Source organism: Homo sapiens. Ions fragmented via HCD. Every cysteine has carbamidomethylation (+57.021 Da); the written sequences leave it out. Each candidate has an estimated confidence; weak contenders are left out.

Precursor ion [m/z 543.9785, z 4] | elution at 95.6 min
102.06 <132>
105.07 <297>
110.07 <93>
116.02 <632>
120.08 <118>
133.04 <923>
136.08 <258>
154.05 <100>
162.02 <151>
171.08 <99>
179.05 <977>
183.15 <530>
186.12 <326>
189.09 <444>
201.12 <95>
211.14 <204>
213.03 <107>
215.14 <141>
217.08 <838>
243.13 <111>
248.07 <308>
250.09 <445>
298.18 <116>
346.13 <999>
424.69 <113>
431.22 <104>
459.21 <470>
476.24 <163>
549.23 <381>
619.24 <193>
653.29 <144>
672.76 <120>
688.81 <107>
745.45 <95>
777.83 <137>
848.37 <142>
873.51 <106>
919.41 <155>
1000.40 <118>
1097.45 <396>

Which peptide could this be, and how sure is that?
  SEELCPLSCPPHSHYEAC	0.99

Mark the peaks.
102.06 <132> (E immonium)
105.07 <297> (unknown)
110.07 <93> (H immonium)
116.02 <632> (unknown)
120.08 <118> (unknown)
133.04 <923> (C(cam) immonium)
136.08 <258> (Y immonium)
154.05 <100> (unknown)
162.02 <151> (unknown)
171.08 <99> (unknown)
179.05 <977> (y1+)
183.15 <530> (PL-CO internal)
186.12 <326> (unknown)
189.09 <444> (a2+)
201.12 <95> (LS internal)
211.14 <204> (PL internal)
213.03 <107> (unknown)
215.14 <141> (EL-CO internal)
217.08 <838> (b2+)
243.13 <111> (EL internal)
248.07 <308> (SC internal)
250.09 <445> (y2+)
298.18 <116> (PLS internal)
346.13 <999> (b3+)
424.69 <113> (unknown)
431.22 <104> (a4+)
459.21 <470> (b4+)
476.24 <163> (unknown)
549.23 <381> (y9++)
619.24 <193> (b5+)
653.29 <144> (unknown)
672.76 <120> (y11++)
688.81 <107> (unknown)
745.45 <95> (unknown)
777.83 <137> (y13++)
848.37 <142> (unknown)
873.51 <106> (unknown)
919.41 <155> (unknown)
1000.40 <118> (y8+)
1097.45 <396> (y9+)